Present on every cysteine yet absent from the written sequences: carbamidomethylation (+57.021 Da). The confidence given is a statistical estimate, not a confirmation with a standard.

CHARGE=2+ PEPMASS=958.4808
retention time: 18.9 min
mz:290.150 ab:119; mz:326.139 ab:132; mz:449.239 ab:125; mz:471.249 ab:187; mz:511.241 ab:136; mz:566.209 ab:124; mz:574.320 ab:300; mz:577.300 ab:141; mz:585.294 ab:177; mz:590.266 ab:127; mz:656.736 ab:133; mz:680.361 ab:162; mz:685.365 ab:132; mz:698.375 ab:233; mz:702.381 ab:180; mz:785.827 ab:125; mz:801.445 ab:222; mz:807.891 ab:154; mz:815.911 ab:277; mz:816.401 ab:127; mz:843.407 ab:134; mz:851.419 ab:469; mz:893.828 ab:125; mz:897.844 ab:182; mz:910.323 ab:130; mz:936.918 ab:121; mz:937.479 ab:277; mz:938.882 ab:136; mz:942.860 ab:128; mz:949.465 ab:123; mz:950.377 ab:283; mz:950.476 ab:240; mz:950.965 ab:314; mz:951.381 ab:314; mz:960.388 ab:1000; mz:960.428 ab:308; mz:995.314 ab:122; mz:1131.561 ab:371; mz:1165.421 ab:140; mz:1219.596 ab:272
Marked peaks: {"y5": 574.320, "y6": 702.381, "y7": 801.445, "y10": 1131.561, "y15++": 815.911, "y16++": 851.419, "b5": 471.249, "b6": 585.294, "b7": 698.375, "y6-NH3": 685.365, "b7-H2O": 680.361, "parent-H2O++": 949.465}
Shortlist:
  TIAQGNLSNTDVQAAK[Carbamyl]NK (toss-up, 45%)
  TIAQGNLSNTDVQAAKNK[Carbamyl] (long shot, 30%)
Observed mass: 1914.947 Da

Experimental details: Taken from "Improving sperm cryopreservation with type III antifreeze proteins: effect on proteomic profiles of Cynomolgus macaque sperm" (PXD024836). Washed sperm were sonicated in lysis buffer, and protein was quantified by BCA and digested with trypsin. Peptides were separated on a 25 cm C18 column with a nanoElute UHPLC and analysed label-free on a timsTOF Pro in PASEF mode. Proteolysis was carried out with trypsin. The peptides were measured on timsTOF Pro.